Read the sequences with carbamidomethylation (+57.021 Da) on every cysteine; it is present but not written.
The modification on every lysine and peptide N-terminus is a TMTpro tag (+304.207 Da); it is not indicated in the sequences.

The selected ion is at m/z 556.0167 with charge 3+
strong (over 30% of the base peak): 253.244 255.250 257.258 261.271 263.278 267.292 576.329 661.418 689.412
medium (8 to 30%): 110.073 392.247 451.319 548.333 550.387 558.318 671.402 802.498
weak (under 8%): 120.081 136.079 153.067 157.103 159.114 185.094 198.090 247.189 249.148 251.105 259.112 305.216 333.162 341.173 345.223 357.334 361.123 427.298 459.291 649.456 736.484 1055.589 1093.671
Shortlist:
1. SPSLLQSVVK (almost certain)
Modifications: only the fixed ones; Molecular formula: C63[13C]14H134N14[15N]4O21; Calculated monoisotopic mass: 1665.0322 Da; Precursor error: -2.4 ppm; Backbone bonds with an ion: 8 of 9; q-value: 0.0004; Neutral mass: 1665.028 Da
Matched peaks: intact tag 305.216, b1 392.247, y1 451.319, a3 548.333, y2 550.387, b3-H2O 558.318, b3 576.329, y3 649.456, a4 661.418, b4-H2O 671.402, b4 689.412, y4 736.484, b5 802.498

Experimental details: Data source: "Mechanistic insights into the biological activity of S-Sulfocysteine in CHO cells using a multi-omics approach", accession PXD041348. The sample was taken from Cricetulus griseus. Sample details: run type: fraction series; strain: CHO-K1 GS; material: cells; extract: tryptic peptides, high pH reversed-phase fraction; fraction: fraction 4. Digestion: trypsin. Run on timsTOF Pro.